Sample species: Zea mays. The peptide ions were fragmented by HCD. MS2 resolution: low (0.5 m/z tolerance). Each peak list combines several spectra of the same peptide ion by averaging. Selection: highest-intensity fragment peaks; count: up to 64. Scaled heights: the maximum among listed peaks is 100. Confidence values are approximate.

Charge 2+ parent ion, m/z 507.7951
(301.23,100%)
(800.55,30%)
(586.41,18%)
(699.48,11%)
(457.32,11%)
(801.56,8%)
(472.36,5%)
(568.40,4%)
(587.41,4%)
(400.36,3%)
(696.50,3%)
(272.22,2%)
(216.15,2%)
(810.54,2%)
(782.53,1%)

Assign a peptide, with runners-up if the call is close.
TLTLEGVPGK
Confidence: 0.99

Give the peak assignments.
301.23 y3, 400.36 y4, 457.32 y5, 568.40 y6-H2O, 586.41 y6, 696.50 b7-H2O, 699.48 y7, 782.53 y8-H2O, 800.55 y8, 801.56 y8 isotope

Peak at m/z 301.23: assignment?
At m/z 301.23 the ion is y3, which denotes the last 3 residues (PGK), charge 1+.

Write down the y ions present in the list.
y3, y4, y5, y6, y7 and y8.

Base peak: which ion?
You are looking at y3 at m/z 301.23, which corresponds to the last 3 residues (PGK), charge 1+.